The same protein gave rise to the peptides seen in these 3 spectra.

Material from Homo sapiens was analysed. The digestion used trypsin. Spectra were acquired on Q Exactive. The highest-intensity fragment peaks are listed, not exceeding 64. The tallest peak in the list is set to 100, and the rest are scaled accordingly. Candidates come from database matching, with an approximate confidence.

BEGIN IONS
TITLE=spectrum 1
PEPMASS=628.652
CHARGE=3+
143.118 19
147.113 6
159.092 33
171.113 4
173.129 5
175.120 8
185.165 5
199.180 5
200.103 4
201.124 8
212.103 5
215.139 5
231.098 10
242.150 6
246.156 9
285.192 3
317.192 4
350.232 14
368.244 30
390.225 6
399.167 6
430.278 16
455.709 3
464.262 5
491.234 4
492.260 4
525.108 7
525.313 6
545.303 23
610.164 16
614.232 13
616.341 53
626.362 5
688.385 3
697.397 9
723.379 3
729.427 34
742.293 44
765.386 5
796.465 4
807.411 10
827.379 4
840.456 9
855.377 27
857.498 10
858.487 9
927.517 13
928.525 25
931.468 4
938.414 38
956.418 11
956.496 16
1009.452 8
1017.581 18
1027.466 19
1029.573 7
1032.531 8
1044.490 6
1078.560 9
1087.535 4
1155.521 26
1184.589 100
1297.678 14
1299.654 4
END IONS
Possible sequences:
  GIWTELPMC[+57.0215]VATHQLK, 0.99
Assigned peaks:
a2 143.12
y1 147.11
imm(W) 159.09
b2 171.11
y7-NH3²⁺ 390.23
y4 525.31
y5 626.36
y6 697.40
y7 796.47
y8 956.50
y9 1087.54
y10 1184.59
y11 1297.68

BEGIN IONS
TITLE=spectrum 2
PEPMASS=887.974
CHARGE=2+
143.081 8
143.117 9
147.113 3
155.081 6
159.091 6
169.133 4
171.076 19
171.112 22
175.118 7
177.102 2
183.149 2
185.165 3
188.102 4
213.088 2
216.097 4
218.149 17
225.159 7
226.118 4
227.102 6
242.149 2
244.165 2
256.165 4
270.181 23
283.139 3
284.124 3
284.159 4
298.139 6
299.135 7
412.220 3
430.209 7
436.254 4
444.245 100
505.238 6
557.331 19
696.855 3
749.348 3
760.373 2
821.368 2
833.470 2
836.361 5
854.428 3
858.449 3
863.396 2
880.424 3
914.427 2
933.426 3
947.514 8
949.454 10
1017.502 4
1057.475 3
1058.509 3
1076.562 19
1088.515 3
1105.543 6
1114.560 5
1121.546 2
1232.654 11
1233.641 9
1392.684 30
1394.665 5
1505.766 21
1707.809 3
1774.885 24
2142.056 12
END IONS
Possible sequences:
  VAVLC[+57.0215]K[+27.9949]ENYLLPEAK, 0.90
Assigned peaks:
a2 143.12
y1 147.11
b2 171.11
y2 218.15
internal PE 227.10
b3 270.18
internal PEA 298.14
internal LC[+57.0215]K[+27.9949] 430.21
y4 444.25
y5 557.33
y7 833.47
y8 947.51
y9 1076.56
b9-NH3 1088.52
b9 1105.54
y10 1232.65
y11 1392.68
y12 1505.77

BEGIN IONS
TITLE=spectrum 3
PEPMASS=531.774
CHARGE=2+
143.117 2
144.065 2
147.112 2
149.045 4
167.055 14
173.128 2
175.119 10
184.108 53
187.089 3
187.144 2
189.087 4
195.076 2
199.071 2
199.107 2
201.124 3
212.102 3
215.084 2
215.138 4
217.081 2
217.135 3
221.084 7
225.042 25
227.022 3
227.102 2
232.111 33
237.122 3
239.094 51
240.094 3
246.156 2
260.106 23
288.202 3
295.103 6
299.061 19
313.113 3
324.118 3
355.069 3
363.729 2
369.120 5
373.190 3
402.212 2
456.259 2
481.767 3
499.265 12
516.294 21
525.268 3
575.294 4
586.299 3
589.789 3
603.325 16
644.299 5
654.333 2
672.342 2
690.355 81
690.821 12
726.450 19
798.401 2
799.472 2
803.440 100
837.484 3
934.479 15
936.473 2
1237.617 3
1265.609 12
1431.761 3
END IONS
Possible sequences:
  [+57.0215]-AMISSPPFR, 0.85
Assigned peaks:
internal IS-CO 173.13
y1 175.12
internal IS 201.12
a2 232.11
b2 260.11
b3 373.19
y3-NH3 402.21
y4-NH3 499.27
y4 516.29
y5-NH3 586.30
y5 603.33
b6 644.30
y6-H2O 672.34
y6 690.36
y7 803.44
y8 934.48

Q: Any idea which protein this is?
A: Complement factor H-related protein 5 (CFHR5, Q9BXR6).

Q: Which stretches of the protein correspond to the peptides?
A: GIWTELPMCVATHQLK (314-329), VAVLCKENYLLPEAK (413-427), AMISSPPFR (547-555).

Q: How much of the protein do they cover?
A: They account for 40 of the protein's 569 residues (7%).